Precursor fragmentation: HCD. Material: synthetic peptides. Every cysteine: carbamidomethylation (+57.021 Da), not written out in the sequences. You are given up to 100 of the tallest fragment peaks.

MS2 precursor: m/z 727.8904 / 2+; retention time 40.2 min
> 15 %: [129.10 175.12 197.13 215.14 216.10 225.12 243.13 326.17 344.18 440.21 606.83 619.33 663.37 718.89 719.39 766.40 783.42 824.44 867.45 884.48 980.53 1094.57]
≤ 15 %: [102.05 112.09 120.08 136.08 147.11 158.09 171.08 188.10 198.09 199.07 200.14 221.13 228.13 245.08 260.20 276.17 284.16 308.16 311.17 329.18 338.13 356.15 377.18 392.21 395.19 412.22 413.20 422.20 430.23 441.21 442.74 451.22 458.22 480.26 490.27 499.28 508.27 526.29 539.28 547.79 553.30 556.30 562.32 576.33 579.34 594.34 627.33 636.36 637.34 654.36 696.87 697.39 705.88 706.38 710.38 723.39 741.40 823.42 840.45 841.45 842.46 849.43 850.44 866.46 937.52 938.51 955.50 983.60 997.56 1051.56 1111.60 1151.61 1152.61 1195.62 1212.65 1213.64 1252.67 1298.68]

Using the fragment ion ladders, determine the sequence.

Precursor: m/z 727.8904; charge: 2+; neutral mass: 1453.766 Da.

y ladder from the C-terminus, baseline water + proton = 19.018:
y1 175.12: +156.10 = R
y2 276.17: +101.05 = T
y4 579.34: +303.17 = a gap, perhaps F + R
y5 636.36: +57.02 = G
y6 783.42: +147.06 = F
y7 884.48: +101.06 = T
y8 997.56: +113.08 = L/I
y9 1111.60: +114.04 = N
y10 1212.65: +101.05 = T
What remains between the final y ion and the whole peptide (MH+)? 242.12 = a gap, perhaps E + L/I, or K + N

b series | from N-terminus | start H+ (1.007):
b2 243.13: +242.12 = a gap, perhaps E + L/I, or K + N
b3 344.18: +101.05 = T
b4 458.22: +114.04 = N

Partial sequence: <242.12>TNLTFG<303.17>TR. Mass does not tell L from I, so L stands for either.

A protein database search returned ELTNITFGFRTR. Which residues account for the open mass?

The gap of 242.12 is EL, calculated 242.127.
The gap of 303.17 is FR, calculated 303.170.
The whole peptide comes to 1453.768 Da, against 1453.766 measured.

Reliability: 99%
Assigned peaks:
mz,ion
102.05,a1
112.09,immonium R-NH3
120.08,immonium F
158.09,y1-NH3
175.12,y1
188.10,int TN-CO
198.09,int TN-H2O
200.14,int NI-CO
215.14,a2
216.10,int TN
225.12,b2-H2O
228.13,int NI
243.13,b2
276.17,y2
311.17,int LTN-H2O
326.17,b3-H2O
329.18,int LTN
344.18,b3
392.21,y6(2+)
430.23,a4
440.21,b4-H2O
442.74,y7(2+)
458.22,b4
490.27,y8-H2O(2+)
499.28,y8(2+)
547.79,y9-NH3(2+)
553.30,b5-H2O
556.30,y9(2+)
562.32,y4-NH3
579.34,y4
606.83,y10(2+)
619.33,y5-NH3
636.36,y5
663.37,y11(2+)
718.89,prec-H2O(2+)
719.39,prec-NH3(2+)
766.40,y6-NH3
783.42,y6
866.46,y7-H2O
867.45,y7-NH3
884.48,y7
980.53,y8-NH3
997.56,y8
1094.57,y9-NH3
1111.60,y9
1195.62,y10-NH3
1212.65,y10